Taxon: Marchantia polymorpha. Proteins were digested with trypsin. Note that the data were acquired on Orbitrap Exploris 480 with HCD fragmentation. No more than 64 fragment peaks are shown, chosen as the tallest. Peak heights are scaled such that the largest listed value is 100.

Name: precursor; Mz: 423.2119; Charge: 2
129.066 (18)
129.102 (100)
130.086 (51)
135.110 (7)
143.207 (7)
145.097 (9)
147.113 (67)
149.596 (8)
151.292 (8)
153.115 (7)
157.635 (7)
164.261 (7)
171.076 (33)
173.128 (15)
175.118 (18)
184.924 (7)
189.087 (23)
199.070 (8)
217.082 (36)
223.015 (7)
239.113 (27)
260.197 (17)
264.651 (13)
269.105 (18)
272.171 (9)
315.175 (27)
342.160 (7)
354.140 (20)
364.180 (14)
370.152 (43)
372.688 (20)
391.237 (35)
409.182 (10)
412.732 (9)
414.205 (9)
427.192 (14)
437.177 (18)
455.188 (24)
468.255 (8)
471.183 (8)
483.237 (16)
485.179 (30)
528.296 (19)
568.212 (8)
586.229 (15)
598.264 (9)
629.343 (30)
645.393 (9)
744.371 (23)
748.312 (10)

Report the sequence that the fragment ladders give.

Precursor m/z 423.2119 at 2+ works out to 844.409 Da neutral mass.

Here is the y series, read from the C-terminus and starting from water plus a proton (19.018):
y1 147.113: +128.095 = K
y2 260.197: +113.084 = L/I
y3 391.237: +131.040 = M
y4 528.296: +137.059 = H
y5 629.343: +101.047 = T
y6 744.371: +115.028 = D
End of the y ladder to MH+: 101.05 = T

b ladder (N-terminus first), start = proton (1.007):
b2 217.082: +216.075 = a gap, perhaps D + T, or E + S
b4 455.188: +238.106 = a gap, perhaps H + T
b5 586.229: +131.041 = M
Last b ion to whole peptide (MH+, less water): 241.18 = a gap, perhaps K + L/I

The match is the peptide TDTHMLK. Its calculated mass is 844.411 Da. Note that the steps do not separate L from I.

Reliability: very strong, 99%
Peak identities:
129.102  y1-H2O
130.086  y1-NH3
147.113  y1
189.087  a2
199.070  b2-H2O
217.082  b2
239.113  int. TH
260.197  y2
264.651  y4²⁺
269.105  int. HM
315.175  y5²⁺
354.140  int. DTH
370.152  int. THM
372.688  y6²⁺
391.237  y3
414.205  p-H2O²⁺
427.192  a4
437.177  b4-H2O
455.188  b4
483.237  int. THML
485.179  int. DTHM
528.296  y4
568.212  b5-H2O
586.229  b5
629.343  y5
744.371  y6